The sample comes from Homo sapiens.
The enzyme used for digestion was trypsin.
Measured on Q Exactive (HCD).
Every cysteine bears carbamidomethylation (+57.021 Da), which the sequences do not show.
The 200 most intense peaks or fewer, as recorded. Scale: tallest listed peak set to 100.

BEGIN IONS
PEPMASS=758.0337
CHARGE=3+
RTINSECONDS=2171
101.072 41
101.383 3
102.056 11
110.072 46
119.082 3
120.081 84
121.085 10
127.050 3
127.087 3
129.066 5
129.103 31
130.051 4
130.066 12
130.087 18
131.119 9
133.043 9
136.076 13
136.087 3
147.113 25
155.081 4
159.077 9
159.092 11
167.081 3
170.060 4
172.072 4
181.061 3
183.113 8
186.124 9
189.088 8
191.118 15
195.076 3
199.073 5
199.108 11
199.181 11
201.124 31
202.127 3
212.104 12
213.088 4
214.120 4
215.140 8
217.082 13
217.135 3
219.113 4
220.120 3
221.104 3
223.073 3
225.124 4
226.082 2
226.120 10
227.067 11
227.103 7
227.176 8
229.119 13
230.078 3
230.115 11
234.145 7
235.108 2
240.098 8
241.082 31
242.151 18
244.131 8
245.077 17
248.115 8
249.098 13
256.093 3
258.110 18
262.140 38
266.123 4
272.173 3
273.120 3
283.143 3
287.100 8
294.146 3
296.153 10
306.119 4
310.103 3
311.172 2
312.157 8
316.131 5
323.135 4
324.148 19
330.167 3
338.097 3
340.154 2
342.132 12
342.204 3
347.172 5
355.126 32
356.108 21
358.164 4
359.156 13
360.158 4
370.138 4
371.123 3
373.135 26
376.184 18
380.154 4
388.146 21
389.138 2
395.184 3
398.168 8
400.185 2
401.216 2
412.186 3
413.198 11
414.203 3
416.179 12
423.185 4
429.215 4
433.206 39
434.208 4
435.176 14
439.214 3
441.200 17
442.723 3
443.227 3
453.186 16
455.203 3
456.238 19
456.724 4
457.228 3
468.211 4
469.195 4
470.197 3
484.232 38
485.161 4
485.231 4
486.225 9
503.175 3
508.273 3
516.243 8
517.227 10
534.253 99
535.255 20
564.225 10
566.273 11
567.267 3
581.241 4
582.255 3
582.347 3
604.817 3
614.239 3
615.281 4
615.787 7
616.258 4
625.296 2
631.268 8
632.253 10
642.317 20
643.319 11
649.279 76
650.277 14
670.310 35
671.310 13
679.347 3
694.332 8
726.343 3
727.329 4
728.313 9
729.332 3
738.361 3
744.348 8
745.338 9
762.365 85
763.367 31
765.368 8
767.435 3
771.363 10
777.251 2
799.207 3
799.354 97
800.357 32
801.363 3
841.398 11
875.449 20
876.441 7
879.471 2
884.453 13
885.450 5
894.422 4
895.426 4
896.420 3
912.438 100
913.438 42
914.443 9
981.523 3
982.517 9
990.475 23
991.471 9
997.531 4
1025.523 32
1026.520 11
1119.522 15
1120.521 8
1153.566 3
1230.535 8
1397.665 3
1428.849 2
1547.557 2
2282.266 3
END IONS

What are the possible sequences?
{"AFQHWELIQEDILDTGNDK": "99%"}

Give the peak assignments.
101.072 → Q immonium
102.056 → E immonium
110.072 → H immonium
120.081 → F immonium
121.085 → F immonium iso1
129.103 → y1-H2O
130.087 → y1-NH3
147.113 → y1
159.077 → TG internal
159.092 → W immonium
172.072 → GN internal
189.088 → DT-CO internal
191.118 → a2
199.073 → DT-H2O internal
199.181 → LI-CO internal
201.124 → DI-CO internal
202.127 → DI-CO internal iso1
217.082 → DT internal
219.113 → b2
227.067 → ED-H2O internal
227.176 → LI internal
229.119 → DI internal
230.078 → ND internal
230.115 → QE-CO internal
240.098 → QE-H2O internal
242.151 → IQ internal
244.131 → y2-H2O
245.077 → ED internal
258.110 → QE internal
262.140 → y2
266.123 → QH internal
273.120 → TGN internal
287.100 → GND internal
296.153 → HW-CO internal
312.157 → LDT-H2O internal
316.131 → WE internal
324.148 → HW internal
330.167 → LDT internal
340.154 → EDI-H2O internal
342.204 → DIL internal
347.172 → b3
355.126 → QED-H2O internal
358.164 → EDI internal
359.156 → y3-NH3
360.158 → y3-NH3 iso1
373.135 → QED internal
376.184 → y3
388.146 → DTGN internal
400.185 → b6 2+
416.179 → y4-NH3
429.215 → WEL internal
433.206 → y4
434.208 → y4 iso1
435.176 → HWE-H2O internal
453.186 → HWE internal
456.238 → a4
456.724 → b7 2+
457.228 → DILD internal
484.232 → b4
485.231 → b4 iso1
516.243 → y5-H2O
517.227 → y5-NH3
534.253 → y5
535.255 → y5 iso1
566.273 → HWEL internal
615.281 → y11-H2O 2+
631.268 → y6-H2O
632.253 → y6-NH3
642.317 → a5
643.319 → a5 iso1
649.279 → y6
650.277 → y6 iso1
670.310 → b5
671.310 → b5 iso1
744.348 → y7-H2O
745.338 → y7-NH3
762.365 → y7
763.367 → y7 iso1
771.363 → a6
799.354 → b6
800.357 → b6 iso1
801.363 → b6 iso2
875.449 → y8
894.422 → b7-H2O
895.426 → b7-H2O iso1
912.438 → b7
913.438 → b7 iso1
914.443 → b7 iso2
990.475 → y9
991.471 → y9 iso1
997.531 → a8
1025.523 → b8
1026.520 → b8 iso1
1119.522 → y10
1120.521 → y10 iso1